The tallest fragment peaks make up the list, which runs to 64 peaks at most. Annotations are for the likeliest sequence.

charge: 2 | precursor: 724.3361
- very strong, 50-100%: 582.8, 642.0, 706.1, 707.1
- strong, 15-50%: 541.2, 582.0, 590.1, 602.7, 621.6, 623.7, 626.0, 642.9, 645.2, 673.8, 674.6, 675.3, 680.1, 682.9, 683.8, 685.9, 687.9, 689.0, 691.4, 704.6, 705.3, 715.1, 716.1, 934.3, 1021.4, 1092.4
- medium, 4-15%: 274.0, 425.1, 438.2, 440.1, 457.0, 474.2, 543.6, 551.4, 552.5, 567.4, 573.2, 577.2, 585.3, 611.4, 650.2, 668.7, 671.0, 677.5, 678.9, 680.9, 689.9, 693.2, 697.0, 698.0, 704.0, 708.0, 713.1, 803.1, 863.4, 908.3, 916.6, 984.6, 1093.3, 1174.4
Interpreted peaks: {"y2": 274.0, "y5": 590.1, "y6": 705.3, "y8": 934.3, "y9": 1021.4, "y10": 1092.4, "b11": 1174.4, "y5-NH3": 573.2, "y11^2+ or b6-NH3": 611.4, "precursor-H2O^2+": 715.1, "y10 M+1": 1093.3}
Suggested sequence: LLEASNDDNSDVR
Certainty: 0.99
PTMs: none | Mass error: -0.7 ppm | Matched intensity: 17%

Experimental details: Proteins were subjected to digestion with trypsin. Fragmentation | CID. Fragments were measured at unit resolution, so match them within 0.5 m/z.